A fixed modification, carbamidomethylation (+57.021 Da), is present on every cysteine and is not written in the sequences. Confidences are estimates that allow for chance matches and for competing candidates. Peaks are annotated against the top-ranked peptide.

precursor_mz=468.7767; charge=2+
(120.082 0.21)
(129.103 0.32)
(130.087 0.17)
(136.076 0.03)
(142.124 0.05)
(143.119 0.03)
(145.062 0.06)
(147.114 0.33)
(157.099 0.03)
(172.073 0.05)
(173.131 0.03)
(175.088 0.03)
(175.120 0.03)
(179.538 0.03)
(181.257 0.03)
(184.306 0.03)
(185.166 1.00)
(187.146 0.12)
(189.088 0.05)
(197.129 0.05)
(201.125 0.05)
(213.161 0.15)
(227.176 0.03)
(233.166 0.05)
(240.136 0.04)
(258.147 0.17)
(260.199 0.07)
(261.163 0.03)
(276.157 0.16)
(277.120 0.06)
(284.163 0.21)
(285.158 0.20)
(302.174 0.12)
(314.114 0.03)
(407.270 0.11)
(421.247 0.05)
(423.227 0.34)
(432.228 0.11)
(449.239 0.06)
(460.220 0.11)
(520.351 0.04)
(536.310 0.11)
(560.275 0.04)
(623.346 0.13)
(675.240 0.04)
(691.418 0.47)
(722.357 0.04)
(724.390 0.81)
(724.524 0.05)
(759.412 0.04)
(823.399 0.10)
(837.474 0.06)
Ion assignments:
120.082	F immonium
129.103	y1-H2O
130.087	y1-NH3
147.114	y1
173.131	int. SI-CO
185.166	a2
189.088	int. TS
201.125	int. SI
213.161	b2
233.166	int. IF-CO
258.147	y2-H2O
261.163	int. IF
276.157	y2
277.120	int. FE
284.163	int. ITS-H2O
302.174	int. ITS
423.227	y3
449.239	int. TSIF
536.310	y4
623.346	y5
724.390	y6
837.474	y7
Matches:
#1 VITSIFEK (prob. 99%)
Calculated monoisotopic mass: 935.5328 Da; Precursor error: +6.5 ppm; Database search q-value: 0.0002

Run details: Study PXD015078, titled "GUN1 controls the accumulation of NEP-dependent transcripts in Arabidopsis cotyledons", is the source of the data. The sample was obtained from Arabidopsis thaliana. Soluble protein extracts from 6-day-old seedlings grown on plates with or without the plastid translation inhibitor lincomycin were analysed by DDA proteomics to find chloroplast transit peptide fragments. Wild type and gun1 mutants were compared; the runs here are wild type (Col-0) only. The sample: strain: Col-0; genotype: wild type; material: seedlings (cotyledons); treatment: lincomycin; time: 6 days after sowing; extract: soluble protein fraction. The protein sample was treated with trypsin for digestion. Spectra were acquired on Q Exactive.